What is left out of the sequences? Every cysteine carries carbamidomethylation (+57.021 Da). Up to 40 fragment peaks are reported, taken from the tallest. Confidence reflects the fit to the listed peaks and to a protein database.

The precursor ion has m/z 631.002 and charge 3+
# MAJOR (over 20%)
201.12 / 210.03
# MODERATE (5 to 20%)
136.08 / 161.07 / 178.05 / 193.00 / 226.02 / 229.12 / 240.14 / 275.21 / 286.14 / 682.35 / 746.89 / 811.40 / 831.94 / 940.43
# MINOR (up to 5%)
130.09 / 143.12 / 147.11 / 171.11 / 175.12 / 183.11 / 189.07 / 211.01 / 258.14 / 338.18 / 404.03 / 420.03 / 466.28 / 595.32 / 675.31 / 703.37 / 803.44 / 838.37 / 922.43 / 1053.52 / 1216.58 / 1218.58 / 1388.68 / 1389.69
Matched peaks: a(2) 201.12, b(3) 286.14, b(2) 229.12, y(14)^2+ 831.94, Y immonium 136.08, y(12)^2+ 746.89, y(2) 275.21, y(1) 147.11, y(11)^2+ 703.37, a(3) 258.14, y(1)-NH3 130.09, y(13)^2+ 803.44
Top candidate: DLGLSYTRPLQENEKK
Confidence: 90%
Modified residues: none
Elemental formula: C82H135N23O28
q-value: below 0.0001
Precursor neutral mass: 1889.984 Da
Order not fixed by the main ion series: D1-L2, Y6-E14
Apparently also in the isolation window: GMTEKQYLEESEKYR, charge 3, m/z 630.97; its peaks: y(1) 175.12, b(2) 189.07, y(2) 338.18, y(3) 466.28, y(4) 595.32, b(6) 675.31, y(5) 682.35, y(6) 811.40, y(7) 940.43, y(8) 1053.52, y(9) 1216.58

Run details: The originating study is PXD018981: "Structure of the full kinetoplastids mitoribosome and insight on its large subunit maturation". Organisms in this study: Leishmania tarentolae and Trypanosoma cruzi cruzi. Digestion: trypsin. The peptides were measured on Q Exactive.